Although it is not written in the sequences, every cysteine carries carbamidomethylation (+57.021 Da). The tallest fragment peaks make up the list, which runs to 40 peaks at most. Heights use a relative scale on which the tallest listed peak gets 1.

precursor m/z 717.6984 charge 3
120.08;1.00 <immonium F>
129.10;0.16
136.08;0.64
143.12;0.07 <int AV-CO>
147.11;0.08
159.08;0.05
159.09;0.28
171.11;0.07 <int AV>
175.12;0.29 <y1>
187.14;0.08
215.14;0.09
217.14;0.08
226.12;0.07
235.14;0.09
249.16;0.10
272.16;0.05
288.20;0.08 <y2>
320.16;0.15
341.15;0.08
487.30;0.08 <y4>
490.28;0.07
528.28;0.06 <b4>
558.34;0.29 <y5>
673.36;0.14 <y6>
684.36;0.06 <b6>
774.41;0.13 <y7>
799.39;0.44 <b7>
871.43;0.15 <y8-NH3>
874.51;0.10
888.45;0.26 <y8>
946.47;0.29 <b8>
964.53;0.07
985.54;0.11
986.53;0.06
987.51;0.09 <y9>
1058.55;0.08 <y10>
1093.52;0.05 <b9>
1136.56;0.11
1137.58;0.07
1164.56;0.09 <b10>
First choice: ERIEGVDFFAVNTDAQALR
How sure: almost certain
Mods: none | Monoisotopic mass: 2150.0756 Da | Share of listed intensity explained: 59% | Bonds covered: 13 of 18 | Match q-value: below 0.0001 | From protein: Cell division protein FtsZ (ftsZ, B4F106) | Residues: 32-50 | Neutral mass: 2150.073 Da

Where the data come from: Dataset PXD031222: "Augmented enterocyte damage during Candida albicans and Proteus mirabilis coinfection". Organisms in this study: Candida albicans and Proteus mirabilis HI4320. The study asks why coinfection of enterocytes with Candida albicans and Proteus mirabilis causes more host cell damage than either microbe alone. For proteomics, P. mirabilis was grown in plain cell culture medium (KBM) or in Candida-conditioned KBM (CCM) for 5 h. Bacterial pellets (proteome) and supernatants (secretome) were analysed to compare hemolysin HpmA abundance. Sample details: strain: HI4320; medium: KBM cell culture medium; treatment: none (unconditioned medium); time: 5 h. The enzyme used for digestion was trypsin. Instrument | Q Exactive HF.